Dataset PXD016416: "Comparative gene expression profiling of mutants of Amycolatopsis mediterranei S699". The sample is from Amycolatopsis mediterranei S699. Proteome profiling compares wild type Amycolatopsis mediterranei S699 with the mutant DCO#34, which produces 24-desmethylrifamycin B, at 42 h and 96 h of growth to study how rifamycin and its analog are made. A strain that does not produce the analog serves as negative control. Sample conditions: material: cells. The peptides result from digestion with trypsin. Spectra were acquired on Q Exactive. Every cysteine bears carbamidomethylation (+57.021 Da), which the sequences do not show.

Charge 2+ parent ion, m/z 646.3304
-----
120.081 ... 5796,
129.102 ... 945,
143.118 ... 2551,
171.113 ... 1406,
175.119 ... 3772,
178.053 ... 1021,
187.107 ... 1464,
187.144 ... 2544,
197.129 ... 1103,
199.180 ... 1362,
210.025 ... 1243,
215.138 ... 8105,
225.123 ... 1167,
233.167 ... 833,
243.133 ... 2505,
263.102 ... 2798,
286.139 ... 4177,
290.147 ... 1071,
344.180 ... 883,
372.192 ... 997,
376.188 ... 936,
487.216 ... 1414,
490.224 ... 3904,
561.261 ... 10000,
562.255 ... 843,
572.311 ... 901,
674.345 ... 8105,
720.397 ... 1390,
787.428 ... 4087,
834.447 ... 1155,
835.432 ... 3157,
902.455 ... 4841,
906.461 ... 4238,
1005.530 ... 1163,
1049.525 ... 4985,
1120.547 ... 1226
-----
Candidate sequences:
* ELFDLLAAEDR (confident)
PTMs: none
Molecular formula: C57H90N14O20
Precursor error: +0.5 ppm
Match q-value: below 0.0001
Protein match: O-methyltransferase family protein (RAM_09260, A0A9R0NTJ5)
Protein positions: 185-195
Organism: Amycolatopsis mediterranei
Order not shown by the fragments: E1-L2, A8-E9
Interpreted peaks:
561.261  y5
215.138  a2
674.345  y6
120.081  imm(F)
1049.525  y9
902.455  y8
787.428  y7
490.224  y4
175.119  y1
263.102  internal FD
243.133  b2
487.216  b4-H2O
225.123  b2-H2O
290.147  y2
372.192  b3-H2O
376.188  internal LFD